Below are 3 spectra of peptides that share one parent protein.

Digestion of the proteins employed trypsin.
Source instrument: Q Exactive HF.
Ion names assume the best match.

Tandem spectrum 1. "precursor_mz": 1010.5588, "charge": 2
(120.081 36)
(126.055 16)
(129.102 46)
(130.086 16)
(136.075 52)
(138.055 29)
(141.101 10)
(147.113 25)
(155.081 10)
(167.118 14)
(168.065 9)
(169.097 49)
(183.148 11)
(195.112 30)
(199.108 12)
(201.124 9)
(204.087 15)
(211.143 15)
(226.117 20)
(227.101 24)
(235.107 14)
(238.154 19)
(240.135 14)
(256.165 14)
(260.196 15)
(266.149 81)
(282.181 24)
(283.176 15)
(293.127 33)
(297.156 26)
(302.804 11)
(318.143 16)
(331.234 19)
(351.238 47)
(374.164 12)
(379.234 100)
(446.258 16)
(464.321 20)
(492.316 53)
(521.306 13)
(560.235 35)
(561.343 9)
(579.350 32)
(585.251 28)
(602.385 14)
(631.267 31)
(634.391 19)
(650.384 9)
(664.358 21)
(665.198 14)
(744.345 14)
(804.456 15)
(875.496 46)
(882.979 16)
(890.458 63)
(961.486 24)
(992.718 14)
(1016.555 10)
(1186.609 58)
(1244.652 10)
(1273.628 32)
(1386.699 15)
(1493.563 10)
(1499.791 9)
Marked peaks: y1 +K at 147.11, y2 +L at 260.20, y3 +A at 331.23, y4 +D at 446.26, y6 +FA at 664.36, y8 +PE at 890.46, y9 +A at 961.49, y11 +PQ at 1186.61, y12 +S at 1273.63, y13 +L at 1386.70, y14 +I at 1499.79, y17^2 +PPA at 882.98, b3 +AAL at 256.17, b6 +PPA at 521.31, b7 +I at 634.39, y1-H2O at 129.10, y1-NH3 at 130.09, b3-H2O at 238.15, internal-PPA at 266.15, internal-ALP at 282.18, internal-PQA at 297.16, internal-ALPP at 379.23, internal-PPAIL at 492.32, internal-PEFAD at 560.24, internal-PPAILS at 579.35, internal-PEFADA at 631.27, imm F at 120.08
Call: AALPPAILSPQAPEFADALK
P(correct): 0.99

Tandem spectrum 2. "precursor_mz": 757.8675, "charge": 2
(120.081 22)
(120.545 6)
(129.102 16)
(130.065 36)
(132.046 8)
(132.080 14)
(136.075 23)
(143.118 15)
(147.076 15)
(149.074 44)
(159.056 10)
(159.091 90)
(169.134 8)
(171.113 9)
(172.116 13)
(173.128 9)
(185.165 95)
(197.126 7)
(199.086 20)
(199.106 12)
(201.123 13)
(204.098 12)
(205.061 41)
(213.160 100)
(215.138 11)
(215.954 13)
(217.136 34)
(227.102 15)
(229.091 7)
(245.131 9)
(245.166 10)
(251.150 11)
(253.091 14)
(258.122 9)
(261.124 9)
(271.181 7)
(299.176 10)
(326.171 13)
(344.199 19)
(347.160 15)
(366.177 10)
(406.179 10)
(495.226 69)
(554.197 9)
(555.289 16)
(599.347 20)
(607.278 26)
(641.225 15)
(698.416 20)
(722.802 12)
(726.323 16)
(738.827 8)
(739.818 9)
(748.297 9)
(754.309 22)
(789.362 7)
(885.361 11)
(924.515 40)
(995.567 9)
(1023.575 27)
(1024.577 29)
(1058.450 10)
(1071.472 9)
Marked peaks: y1 +Q at 147.08, y2 +G at 204.10, y5 +HLT at 555.29, y9 at 1058.45, b2 +LV at 213.16, b3 +M at 344.20, a2 at 185.17, internal-DHL at 366.18, internal-DWDH at 554.20, imm W at 159.09
Call: LVMLSDWDHLTGQ
P(correct): 0.99

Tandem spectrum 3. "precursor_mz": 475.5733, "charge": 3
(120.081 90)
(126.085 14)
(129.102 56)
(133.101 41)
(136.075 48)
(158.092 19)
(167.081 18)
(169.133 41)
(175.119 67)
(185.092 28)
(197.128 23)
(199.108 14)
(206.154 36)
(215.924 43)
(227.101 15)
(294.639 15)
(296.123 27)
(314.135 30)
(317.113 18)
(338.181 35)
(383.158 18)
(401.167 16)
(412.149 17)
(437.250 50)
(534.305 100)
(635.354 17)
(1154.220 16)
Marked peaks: y1 +R at 175.12, y2 +Y at 338.18, y3 +V at 437.25, y4 +P at 534.31, y5 +T at 635.35, b2 +SP at 185.09, b3 +E at 314.14, b4 +S at 401.17, y1-NH3 at 158.09, b2-H2O at 167.08, b3-H2O at 296.12, b4-H2O at 383.16, internal-PV-CO at 169.13, internal-PV at 197.13, internal-TP at 199.11, internal-PE at 227.10, imm F at 120.08, imm Y at 136.08
Call: SPESFLETPVYR
P(correct): 0.99

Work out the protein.
Laccase abr2 (abr2, E9RBR0, Aspergillus fumigatus).

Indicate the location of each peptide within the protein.
LVMLSDWDHLTGQ (168-180), AALPPAILSPQAPEFADALK (438-457), SPESFLETPVYR (515-526).

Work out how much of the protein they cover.
Coverage 8% (45/587 residues).